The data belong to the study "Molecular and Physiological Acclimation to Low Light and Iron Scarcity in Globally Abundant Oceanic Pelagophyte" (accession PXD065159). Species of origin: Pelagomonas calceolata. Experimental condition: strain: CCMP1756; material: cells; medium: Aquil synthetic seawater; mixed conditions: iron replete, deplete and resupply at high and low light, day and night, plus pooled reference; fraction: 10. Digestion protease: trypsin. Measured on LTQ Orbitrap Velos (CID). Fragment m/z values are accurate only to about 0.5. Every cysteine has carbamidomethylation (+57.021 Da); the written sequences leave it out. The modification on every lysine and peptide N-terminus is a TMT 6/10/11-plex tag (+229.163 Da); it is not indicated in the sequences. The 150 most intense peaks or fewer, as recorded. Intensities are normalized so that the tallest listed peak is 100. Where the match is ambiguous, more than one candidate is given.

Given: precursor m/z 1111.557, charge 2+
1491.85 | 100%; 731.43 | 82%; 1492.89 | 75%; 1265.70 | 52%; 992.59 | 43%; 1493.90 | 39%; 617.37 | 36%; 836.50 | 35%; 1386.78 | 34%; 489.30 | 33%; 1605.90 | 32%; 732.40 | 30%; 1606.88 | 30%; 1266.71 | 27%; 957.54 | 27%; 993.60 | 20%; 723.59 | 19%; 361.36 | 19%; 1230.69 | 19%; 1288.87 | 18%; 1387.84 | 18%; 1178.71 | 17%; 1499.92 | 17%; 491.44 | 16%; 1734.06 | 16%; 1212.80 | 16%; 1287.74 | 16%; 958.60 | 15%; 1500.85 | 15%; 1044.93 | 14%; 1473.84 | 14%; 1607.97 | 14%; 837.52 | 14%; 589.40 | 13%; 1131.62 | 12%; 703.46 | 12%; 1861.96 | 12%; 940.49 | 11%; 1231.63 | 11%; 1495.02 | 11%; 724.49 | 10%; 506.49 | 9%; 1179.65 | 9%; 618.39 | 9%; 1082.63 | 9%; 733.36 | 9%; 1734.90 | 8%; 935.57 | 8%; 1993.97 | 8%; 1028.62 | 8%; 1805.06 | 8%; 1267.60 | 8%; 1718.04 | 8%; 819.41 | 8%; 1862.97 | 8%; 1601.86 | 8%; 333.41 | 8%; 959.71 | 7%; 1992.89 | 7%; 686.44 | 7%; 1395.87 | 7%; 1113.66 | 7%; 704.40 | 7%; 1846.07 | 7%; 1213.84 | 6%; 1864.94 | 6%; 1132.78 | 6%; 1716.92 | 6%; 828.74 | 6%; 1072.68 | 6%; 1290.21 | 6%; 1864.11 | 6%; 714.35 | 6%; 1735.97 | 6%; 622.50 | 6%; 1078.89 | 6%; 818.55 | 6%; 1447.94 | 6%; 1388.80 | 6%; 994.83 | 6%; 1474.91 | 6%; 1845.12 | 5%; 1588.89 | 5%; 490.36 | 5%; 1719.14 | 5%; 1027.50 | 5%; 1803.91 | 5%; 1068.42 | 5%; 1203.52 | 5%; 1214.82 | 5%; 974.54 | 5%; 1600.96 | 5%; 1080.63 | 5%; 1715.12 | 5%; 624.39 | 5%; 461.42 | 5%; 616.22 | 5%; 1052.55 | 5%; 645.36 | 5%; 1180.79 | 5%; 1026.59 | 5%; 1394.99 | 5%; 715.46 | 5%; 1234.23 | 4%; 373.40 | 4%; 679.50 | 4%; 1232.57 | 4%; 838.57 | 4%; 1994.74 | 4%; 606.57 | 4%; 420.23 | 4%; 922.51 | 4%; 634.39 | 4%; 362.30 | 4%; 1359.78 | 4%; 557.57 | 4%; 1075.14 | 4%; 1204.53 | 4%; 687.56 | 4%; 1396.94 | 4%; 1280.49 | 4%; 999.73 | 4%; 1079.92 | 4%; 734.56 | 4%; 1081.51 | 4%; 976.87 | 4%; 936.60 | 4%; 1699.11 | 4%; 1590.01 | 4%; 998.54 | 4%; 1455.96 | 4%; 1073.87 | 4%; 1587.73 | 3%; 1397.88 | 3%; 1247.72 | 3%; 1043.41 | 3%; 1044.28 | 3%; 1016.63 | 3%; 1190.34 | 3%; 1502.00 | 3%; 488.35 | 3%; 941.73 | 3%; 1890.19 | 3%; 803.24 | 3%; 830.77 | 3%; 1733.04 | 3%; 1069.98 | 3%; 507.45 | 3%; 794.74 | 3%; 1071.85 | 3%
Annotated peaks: 361.36 is b1+ | 362.30 is b1+ isotope | 420.23 is y4+ | 461.42 is a2+ | 489.30 is b2+ | 490.36 is b2+ isotope | 491.44 is y5+ | 589.40 is a3+ | 617.37 is b3+ | 618.39 is b3+ isotope | 622.50 is y6+ | 703.46 is a4+ | 714.35 is b4-NH3+ | 723.59 is y7+ | 724.49 is y7+ isotope | 731.43 is b4+ | 732.40 is b4+ isotope | 818.55 is y8-H2O+ | 836.50 is y8+ | 837.52 is y8+ isotope | 935.57 is y9+ | 936.60 is y9+ isotope | 940.49 is b6-NH3+ | 957.54 is b6+ | 958.60 is b6+ isotope | 974.54 is y10-H2O+ | 992.59 is y10+ | 993.60 is y10+ isotope | 1016.63 is a7+ | 1026.59 is b7-H2O+ | 1027.50 is b7-NH3+ | 1113.66 is b8-H2O+ | 1131.62 is b8+ | 1132.78 is b8+ isotope | 1178.71 is y12+ | 1179.65 is y12+ isotope | 1230.69 is b9+ | 1231.63 is b9+ isotope | 1247.72 is y13-H2O+ | 1265.70 is y13+ | 1266.71 is y13+ isotope | 1287.74 is b10+ | 1386.78 is b11+ | 1387.84 is b11+ isotope | 1473.84 is y15-H2O+ | 1491.85 is y15+ | 1492.89 is y15+ isotope | 1499.92 is b12+ | 1500.85 is b12+ isotope | 1588.89 is y16-NH3+ | 1590.01 is y16-NH3+ isotope | 1600.96 is b13+ | 1605.90 is y16+ | 1606.88 is y16+ isotope | 1716.92 is y17-NH3+ | 1718.04 is y17-NH3+ isotope | 1734.06 is y17+ | 1734.90 is y17+ isotope | 1861.96 is y18+ | 1862.97 is y18+ isotope
Proposed peptides:
- MQQNPESSVGVLTMASTGR 99%
PTMs: only the fixed ones
Bonds covered: 14 of 18
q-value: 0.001
Protein: 26S proteasome regulatory subunit RPN10 (PCAL00307_LOCUS14392, A0A7S4A015)
Taxon: Pelagomonas calceolata
Residues whose order the peaks leave open: P5-E6, S16-R19